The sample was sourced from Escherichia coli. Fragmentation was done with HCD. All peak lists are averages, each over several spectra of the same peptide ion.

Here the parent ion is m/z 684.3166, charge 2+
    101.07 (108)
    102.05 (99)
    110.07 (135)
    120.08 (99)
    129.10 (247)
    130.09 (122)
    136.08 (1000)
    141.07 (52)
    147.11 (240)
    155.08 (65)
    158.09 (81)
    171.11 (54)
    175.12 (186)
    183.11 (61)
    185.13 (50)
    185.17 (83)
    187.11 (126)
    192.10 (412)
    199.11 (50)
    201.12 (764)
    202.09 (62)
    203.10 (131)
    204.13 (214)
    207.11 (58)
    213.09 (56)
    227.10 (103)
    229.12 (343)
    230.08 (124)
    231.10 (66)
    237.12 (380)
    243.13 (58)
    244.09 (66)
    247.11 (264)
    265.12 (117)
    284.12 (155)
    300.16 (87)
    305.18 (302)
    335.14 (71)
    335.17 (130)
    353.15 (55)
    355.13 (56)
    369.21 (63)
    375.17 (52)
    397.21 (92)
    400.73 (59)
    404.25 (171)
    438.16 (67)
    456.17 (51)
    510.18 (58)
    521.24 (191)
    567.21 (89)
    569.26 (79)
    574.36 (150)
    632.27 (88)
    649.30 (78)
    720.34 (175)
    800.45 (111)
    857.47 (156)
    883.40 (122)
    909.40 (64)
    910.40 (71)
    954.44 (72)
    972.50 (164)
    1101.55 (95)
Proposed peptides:
  DLANAYAQGEGMK (very strong)
Calculated mass: 1366.6187 Da
Matched intensity: 43%
Stretches of unproven order: D1-L2, G9-E10, G11-M12
Fragment ions:
    101.07 (108) "imm Q"
    102.05 (99) "imm E"
    110.07 (135) "?"
    120.08 (99) "?"
    129.10 (247) "y1-H2O+"
    130.09 (122) "y1-NH3+"
    136.08 (1000) "imm Y"
    141.07 (52) "?"
    147.11 (240) "y1+"
    155.08 (65) "?"
    158.09 (81) "?"
    171.11 (54) "?"
    175.12 (186) "?"
    183.11 (61) "?"
    185.13 (50) "?"
    185.17 (83) "?"
    187.11 (126) "?"
    192.10 (412) "?"
    199.11 (50) "?"
    201.12 (764) "a2+"
    202.09 (62) "?"
    203.10 (131) "?"
    204.13 (214) "?"
    207.11 (58) "?"
    213.09 (56) "?"
    227.10 (103) "?"
    229.12 (343) "b2+"
    230.08 (124) "?"
    231.10 (66) "?"
    237.12 (380) "?"
    243.13 (58) "?"
    244.09 (66) "internal GEG"
    247.11 (264) "?"
    265.12 (117) "?"
    284.12 (155) "?"
    300.16 (87) "b3+"
    305.18 (302) "?"
    335.14 (71) "?"
    335.17 (130) "y3+"
    353.15 (55) "?"
    355.13 (56) "?"
    369.21 (63) "?"
    375.17 (52) "?"
    397.21 (92) "?"
    400.73 (59) "?"
    404.25 (171) "?"
    438.16 (67) "?"
    456.17 (51) "?"
    510.18 (58) "?"
    521.24 (191) "y5+"
    567.21 (89) "?"
    569.26 (79) "?"
    574.36 (150) "?"
    632.27 (88) "y6-NH3+"
    649.30 (78) "y6+"
    720.34 (175) "y7+"
    800.45 (111) "?"
    857.47 (156) "?"
    883.40 (122) "y8+"
    909.40 (64) "?"
    910.40 (71) "?"
    954.44 (72) "y9+"
    972.50 (164) "?"
    1101.55 (95) "?"